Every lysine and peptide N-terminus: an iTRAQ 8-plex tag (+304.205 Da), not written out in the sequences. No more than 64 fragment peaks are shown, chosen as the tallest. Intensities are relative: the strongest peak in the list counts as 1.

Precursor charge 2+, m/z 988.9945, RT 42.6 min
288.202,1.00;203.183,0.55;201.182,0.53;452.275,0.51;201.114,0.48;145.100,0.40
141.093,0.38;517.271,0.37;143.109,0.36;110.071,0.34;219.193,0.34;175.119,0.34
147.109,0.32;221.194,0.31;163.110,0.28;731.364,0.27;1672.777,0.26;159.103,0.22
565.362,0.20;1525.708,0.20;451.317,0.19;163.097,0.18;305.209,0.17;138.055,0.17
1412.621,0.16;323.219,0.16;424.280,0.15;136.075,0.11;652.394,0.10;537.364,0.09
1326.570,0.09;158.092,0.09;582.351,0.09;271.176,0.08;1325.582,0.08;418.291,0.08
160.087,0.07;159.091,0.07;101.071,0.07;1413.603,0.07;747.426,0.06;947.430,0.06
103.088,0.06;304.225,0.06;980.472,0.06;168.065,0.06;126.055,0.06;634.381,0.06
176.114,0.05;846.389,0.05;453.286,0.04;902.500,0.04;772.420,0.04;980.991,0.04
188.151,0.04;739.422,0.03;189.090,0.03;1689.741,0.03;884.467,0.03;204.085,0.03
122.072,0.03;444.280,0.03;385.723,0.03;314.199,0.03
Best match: FLSSYQTDVDNDLR (0.99)
PTMs: only the fixed ones | Precursor error: -2.5 ppm | Intensity explained: 42% | Neutral mass: 1975.974 Da | Termini: one end was not made by the enzyme | Order taken from the database: V9-D10, N11-D12
Peak assignments:
* 101.071 = imm. Q
* 136.075 = imm. Y
* 158.092 = y1-17
* 175.119 = y1
* 271.176 = y2-17
* 288.202 = y2
* 305.209 = cleaved tag
* 424.280 = a1
* 452.275 = b1
* 517.271 = y4
* 537.364 = a2
* 565.362 = b2
* 634.381 = b3-18
* 652.394 = b3
* 731.364 = y6
* 739.422 = b4
* 846.389 = y7
* 884.467 = b5-18
* 902.500 = b5
* 947.430 = y8
* 980.472 = prec-17^2+
* 1325.582 = y11
* 1412.621 = y12
* 1525.708 = y13
* 1672.777 = b12-17

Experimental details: The study asks how obesity changes the protein cargo of circulating small extracellular vesicles (sEVs) and how this affects breast cancer. Plasma sEVs from C57BL/6 mice fed a high fat diet or a matched control diet (4 female and 4 male each) were profiled by iTRAQ 8-plex quantitative proteomics, with all groups pooled into one labelled mixture. Plasma/serum diluted in PBS, differential centrifugation, ultracentrifugation at 160,000 x g with 0.22 µm filtration to isolate sEVs; trypsin digestion, iTRAQ 8-plex labelling, two-dimensional LC, Q Exactive Orbitrap DDA top 20. enzyme=trypsin. Note that the instrument was Q Exactive.